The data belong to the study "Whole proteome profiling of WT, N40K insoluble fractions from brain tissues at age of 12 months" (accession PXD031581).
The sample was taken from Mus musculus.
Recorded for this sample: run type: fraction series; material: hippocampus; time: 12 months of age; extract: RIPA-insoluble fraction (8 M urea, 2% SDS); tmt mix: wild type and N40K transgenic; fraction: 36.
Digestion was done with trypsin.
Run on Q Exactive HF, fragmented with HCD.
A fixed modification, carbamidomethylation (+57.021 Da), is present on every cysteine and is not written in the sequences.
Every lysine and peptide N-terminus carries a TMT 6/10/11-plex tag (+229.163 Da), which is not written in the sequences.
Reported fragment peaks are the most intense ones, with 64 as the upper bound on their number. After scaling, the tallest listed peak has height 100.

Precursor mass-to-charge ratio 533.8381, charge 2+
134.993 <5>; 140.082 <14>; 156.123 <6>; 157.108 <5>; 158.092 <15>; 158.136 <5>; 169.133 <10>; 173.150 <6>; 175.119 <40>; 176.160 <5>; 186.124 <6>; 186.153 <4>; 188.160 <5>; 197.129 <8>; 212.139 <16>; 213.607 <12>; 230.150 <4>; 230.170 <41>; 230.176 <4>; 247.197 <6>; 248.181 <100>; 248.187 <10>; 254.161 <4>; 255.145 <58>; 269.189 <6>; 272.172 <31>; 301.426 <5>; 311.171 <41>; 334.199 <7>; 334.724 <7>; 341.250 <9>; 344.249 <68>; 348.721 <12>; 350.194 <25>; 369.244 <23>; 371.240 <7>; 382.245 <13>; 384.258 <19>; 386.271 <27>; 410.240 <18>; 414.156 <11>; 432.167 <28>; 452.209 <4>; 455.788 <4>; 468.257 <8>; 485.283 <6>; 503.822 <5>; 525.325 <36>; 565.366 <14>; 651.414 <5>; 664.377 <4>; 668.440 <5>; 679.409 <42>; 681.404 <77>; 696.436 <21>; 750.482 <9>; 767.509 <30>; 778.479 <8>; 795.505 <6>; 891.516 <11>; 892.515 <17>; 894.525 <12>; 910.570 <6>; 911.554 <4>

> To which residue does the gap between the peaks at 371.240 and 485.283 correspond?
Observed 114.043, residue mass 114.043, matched to asparagine (N).

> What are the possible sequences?
RPVNVPR - almost certain

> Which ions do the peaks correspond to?
681.404	y6
255.145	y2-NH3
679.409	b4-NH3
311.171	internal PVN
230.170	tag ion
175.119	y1
525.325	precursor-NH3²⁺
272.172	y2
767.509	a5
386.271	b1
696.436	b4
410.240	internal PVNV
158.092	y1-NH3
565.366	b3-NH3
348.721	b4²⁺
468.257	y4-NH3
778.479	b5-NH3
371.240	y3
795.505	b5
485.283	y4
157.108	y1-H2O
668.440	a4
254.161	y2-H2O
664.377	y6-NH3

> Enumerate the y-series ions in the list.
y1, y2, y3, y4 and y6.

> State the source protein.
DOMON domain-containing protein FRRS1L (Frrs1l, B1AXV0), residues 208 to 214.

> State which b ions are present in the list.
b1, b4 and b5.